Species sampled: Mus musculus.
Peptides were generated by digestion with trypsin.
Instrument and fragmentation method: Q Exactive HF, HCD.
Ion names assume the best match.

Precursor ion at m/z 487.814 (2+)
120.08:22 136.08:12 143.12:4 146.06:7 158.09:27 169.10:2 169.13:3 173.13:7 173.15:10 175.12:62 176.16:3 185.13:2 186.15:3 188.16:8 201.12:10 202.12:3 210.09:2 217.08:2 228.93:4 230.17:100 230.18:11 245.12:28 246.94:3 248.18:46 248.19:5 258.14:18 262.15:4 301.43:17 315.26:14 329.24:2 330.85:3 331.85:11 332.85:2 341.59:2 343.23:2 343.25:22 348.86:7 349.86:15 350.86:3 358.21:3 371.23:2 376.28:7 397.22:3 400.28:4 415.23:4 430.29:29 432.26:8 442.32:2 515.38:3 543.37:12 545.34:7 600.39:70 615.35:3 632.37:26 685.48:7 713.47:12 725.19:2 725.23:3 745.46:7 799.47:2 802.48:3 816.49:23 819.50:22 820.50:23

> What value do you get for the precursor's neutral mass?
973.613 Da. Working: subtract the proton mass 1.00728 from the m/z, then multiply by 2.

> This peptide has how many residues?
7 residues long.

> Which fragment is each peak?
230.17	cleaved tag
600.39	b4
175.12	y1
430.29	b2
245.12	y2-NH3
158.09	y1-NH3
632.37	y6
343.25	b1
258.14	int SLG
315.26	a1
543.37	b3
713.47	b5
201.12	int SL
432.26	y4
173.13	int SL-CO
545.34	y5
685.48	a5
415.23	y4-NH3
262.15	y2
615.35	y6-NH3
515.38	a3
358.21	y3-NH3
371.23	int SLGL

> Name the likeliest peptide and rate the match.
[TMT6plex]-LSLGLSR
Confidence in the match: very likely, 95%